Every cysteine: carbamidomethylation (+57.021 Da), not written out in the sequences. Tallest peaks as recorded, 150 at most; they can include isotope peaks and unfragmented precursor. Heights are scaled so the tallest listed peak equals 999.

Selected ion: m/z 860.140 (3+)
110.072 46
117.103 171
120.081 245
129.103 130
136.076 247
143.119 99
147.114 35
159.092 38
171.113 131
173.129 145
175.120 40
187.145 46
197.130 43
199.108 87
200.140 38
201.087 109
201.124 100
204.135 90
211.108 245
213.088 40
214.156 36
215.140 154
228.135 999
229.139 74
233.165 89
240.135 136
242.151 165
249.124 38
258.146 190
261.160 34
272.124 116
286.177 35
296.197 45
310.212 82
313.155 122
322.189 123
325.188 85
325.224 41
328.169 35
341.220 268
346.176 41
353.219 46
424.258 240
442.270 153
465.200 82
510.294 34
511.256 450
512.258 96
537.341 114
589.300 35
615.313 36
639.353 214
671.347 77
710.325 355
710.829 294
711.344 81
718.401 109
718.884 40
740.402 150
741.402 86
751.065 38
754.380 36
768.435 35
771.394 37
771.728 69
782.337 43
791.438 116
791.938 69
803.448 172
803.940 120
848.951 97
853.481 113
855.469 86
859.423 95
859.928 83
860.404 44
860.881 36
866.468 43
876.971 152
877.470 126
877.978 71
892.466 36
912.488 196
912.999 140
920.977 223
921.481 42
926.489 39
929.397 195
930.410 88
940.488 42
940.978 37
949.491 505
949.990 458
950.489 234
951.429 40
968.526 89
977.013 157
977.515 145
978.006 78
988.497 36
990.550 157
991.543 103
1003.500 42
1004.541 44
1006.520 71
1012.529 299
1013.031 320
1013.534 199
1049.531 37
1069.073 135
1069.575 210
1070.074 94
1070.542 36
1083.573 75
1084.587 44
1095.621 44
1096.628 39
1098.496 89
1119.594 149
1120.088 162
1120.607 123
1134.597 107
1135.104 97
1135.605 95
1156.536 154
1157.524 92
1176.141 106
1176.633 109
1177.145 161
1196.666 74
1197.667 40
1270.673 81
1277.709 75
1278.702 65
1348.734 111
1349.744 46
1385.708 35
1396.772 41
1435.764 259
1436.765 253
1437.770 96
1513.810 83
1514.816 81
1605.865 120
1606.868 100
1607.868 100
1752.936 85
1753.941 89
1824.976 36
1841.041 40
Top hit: VQLTIAEAFGISASSLHLTKPTFF
Reliability: 0.99
Other possibilities: none found
Modifications: none; Chemical formula: C121H188N28O34; Calculated monoisotopic mass: 2577.3843 Da; Source protein: 2-oxoglutarate and iron-dependent oxygenase domain-containing protein 3 (OGFOD3, Q6PK18); Position in protein: 188-211; Order not shown by the fragments: V1-Q2, G10-I11, S14-L16, P21-T22
Fragment matches:
110.07 imm. H
120.08 imm. F
143.12 int. GI-28
171.11 int. GI
173.13 int. IS-28
187.15 int. LT-28
197.13 int. LT-18
199.11 int. PT
200.14 a(2)
201.09 int. AE
201.12 int. IS
211.11 b(2)-17
214.16 int. QL-28
215.14 int. LT
228.14 b(2)
229.14 b(2) isotope
240.14 int. GIS-18
242.15 int. QL
249.12 int. TF
258.15 int. GIS
272.12 int. AEA
286.18 int. TIA
313.16 y(2)
328.17 int. PTF-18
341.22 b(3)
346.18 int. PTF
424.26 b(4)-18
442.27 b(4)
511.26 y(4)
512.26 y(4) isotope
537.34 b(5)-18
639.35 y(5)
740.40 y(6)
741.40 y(6) isotope
803.45 y(15)^2+
853.48 y(7)
876.97 y(16)^2+
877.47 y(16)^2+ isotope
877.98 y(16)^2+ 2nd isotope
912.49 y(17)^2+
977.01 y(18)^2+
977.52 y(18)^2+ isotope
990.55 y(8)
1012.53 y(19)^2+
1013.03 y(19)^2+ isotope
1013.53 y(19)^2+ 2nd isotope
1069.07 y(20)^2+
1069.58 y(20)^2+ isotope
1070.07 y(20)^2+ 2nd isotope
1119.59 y(21)^2+
1120.09 y(21)^2+ isotope
1176.14 y(22)^2+
1277.71 y(11)
1278.70 y(11) isotope
1348.73 y(12)
1349.74 y(12) isotope
1435.76 y(13)
1436.77 y(13) isotope
1437.77 y(13) 2nd isotope
1605.87 y(15)
1606.87 y(15) isotope
1607.87 y(15) 2nd isotope
1752.94 y(16)
1753.94 y(16) isotope

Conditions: Origin (species): Homo sapiens. The experiment used HCD for fragmentation.